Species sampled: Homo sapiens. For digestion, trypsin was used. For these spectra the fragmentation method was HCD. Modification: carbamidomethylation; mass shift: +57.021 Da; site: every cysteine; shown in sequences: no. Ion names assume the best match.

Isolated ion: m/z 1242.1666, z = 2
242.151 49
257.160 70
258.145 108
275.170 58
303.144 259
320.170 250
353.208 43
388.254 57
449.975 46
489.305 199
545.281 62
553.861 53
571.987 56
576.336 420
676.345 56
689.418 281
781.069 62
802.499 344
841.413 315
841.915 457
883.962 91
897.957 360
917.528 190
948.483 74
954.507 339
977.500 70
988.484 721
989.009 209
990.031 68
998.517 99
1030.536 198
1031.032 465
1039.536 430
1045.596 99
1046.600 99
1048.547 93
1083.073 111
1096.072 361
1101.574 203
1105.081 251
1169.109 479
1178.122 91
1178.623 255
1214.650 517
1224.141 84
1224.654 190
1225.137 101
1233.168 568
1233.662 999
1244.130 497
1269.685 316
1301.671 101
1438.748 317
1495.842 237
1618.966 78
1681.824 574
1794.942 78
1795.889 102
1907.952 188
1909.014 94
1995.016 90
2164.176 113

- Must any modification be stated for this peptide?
  None.

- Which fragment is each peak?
  242.15 is IQ internal | 257.16 is y_2-H2O | 258.15 is y_2-NH3 | 275.17 is y_2 | 303.14 is b_2-NH3 | 320.17 is b_2 | 388.25 is y_3 | 489.31 is y_4 | 545.28 is b_4 | 576.34 is y_5 | 689.42 is y_6 | 802.50 is y_7 | 841.41 is b_14²⁺ | 841.92 is b_14²⁺ iso1 | 897.96 is b_15²⁺ | 917.53 is y_8 | 954.51 is b_16²⁺ | 988.48 is b_8 | 989.01 is b_17-H2O²⁺ | 1039.54 is b_18-H2O²⁺ | 1045.60 is y_9 | 1046.60 is y_9 iso1 | 1048.55 is b_18²⁺ | 1096.07 is b_19-H2O²⁺ | 1101.57 is b_9 | 1105.08 is b_19²⁺ | 1169.11 is b_20²⁺ | 1214.65 is b_10 | 1233.17 is parent-H2O²⁺ | 1233.66 is parent-NH3²⁺ | 1269.69 is y_11 | 1301.67 is b_11 | 1438.75 is b_12 | 1495.84 is y_13 | 1681.82 is b_14 | 1794.94 is b_15 | 1995.02 is b_17 | 2164.18 is y_19

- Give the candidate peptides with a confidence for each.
  YRPQTLNDLISHQDILSTIQK (near certain)

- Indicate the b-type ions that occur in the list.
  b2, b4, b8, b9, b10, b11, b12, b14, b15, b16, b17, b18, b19 and b20.

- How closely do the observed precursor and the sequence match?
  Theory gives m/z 1242.1663; the error is then +0.3 ppm.

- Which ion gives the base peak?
  At m/z 1233.662: parent-NH3²⁺, corresponding to the whole peptide after loss of ammonia.

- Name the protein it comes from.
  Replication factor C subunit 5 (RFC5, P40937), residues 26 to 46.